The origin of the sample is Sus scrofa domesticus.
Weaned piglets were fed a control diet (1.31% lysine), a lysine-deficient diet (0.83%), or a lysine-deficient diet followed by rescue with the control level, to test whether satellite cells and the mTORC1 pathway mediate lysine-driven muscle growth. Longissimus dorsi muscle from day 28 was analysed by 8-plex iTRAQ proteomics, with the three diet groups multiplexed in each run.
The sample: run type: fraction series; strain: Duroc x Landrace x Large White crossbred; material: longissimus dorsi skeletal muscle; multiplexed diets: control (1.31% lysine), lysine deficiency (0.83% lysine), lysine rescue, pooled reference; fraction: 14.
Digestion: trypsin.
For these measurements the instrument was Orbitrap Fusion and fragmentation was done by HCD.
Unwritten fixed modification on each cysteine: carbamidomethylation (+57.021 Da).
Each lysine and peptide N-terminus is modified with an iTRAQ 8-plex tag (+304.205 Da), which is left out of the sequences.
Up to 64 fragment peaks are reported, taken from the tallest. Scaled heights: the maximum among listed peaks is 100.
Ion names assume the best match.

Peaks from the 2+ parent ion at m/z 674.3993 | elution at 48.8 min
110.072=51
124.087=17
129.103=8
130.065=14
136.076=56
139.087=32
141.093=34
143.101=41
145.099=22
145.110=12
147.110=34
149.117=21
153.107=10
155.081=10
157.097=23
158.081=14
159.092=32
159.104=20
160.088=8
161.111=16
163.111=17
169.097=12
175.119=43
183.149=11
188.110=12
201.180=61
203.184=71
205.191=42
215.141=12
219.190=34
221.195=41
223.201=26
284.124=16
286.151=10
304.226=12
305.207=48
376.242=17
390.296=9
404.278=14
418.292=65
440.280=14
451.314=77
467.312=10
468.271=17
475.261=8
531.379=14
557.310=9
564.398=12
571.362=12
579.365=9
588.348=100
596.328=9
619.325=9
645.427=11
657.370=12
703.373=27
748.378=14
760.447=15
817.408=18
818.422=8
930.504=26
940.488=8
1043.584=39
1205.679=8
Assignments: y1 (175.119), y2-NH3 (286.151), a1 (390.296), b1 (418.292), y4 (475.261), b2 (531.379), y5 (588.348), b3 (645.427), y6 (703.373), b4 (760.447), y7 (817.408), y8 (930.504)
Call: LINDLTAQR 99%
Theoretical neutral mass: 1346.7825 Da | Precursor mass error: +1.2 ppm | Backbone bonds with an ion: 6 of 8 | Observed mass: 1346.784 Da | Order taken from the database: T6-Q8